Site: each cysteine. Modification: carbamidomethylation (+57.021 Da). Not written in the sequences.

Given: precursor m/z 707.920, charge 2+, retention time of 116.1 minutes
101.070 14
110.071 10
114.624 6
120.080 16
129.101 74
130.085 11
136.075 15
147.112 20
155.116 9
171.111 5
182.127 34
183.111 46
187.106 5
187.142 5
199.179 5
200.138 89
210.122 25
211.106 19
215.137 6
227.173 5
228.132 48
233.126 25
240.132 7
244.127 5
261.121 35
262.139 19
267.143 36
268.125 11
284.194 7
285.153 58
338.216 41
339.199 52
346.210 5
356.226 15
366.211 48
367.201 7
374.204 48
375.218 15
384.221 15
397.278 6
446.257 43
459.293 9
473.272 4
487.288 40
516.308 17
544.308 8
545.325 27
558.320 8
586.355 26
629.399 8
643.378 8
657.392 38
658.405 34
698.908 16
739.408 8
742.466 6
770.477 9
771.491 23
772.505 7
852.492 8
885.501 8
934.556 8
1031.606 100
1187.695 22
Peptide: QVGVPYILVALN(+0.98)K, secure, 99%
Chemical formula: C67H111N15O18; Calculated monoisotopic mass: 1413.8232 Da; Share of listed intensity explained: 77%; Bonds covered: 11 of 12; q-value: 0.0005; Observed mass: 1413.825 Da; Order taken from the database: Q1-V2
Annotation:
101.070  a1
129.101  y1-H2O
130.085  y1-NH3
136.075  imm. Y
147.112  y1
171.111  int VA
199.179  int IL-CO
200.138  a2
210.122  b2-H2O
211.106  b2-NH3
227.173  int IL
228.132  b2
233.126  int PY-CO
244.127  y2-H2O
261.121  int PY
262.139  y2
267.143  b3-H2O
268.125  b3-NH3
284.194  int LVA
285.153  b3
356.226  a4
366.211  b4-H2O
374.204  int PYI
375.218  y3
384.221  b4
397.278  int ILVA
446.257  y4
473.272  int VPYI
487.288  int PYIL
516.308  y9++
545.325  y5
586.355  int PYILV
657.392  int PYILVA
658.405  y6
698.908  precursor-H2O++
739.408  b7-H2O
771.491  y7
852.492  b8-H2O
934.556  y8
1031.606  y9
1187.695  y11

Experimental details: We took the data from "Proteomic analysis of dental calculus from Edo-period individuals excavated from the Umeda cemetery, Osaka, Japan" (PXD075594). Sample conditions: organism: Homo sapiens; material: dental calculus (archaeological). Digestion of the proteins employed trypsin. Which instrument and fragmentation? Q Exactive Plus and HCD.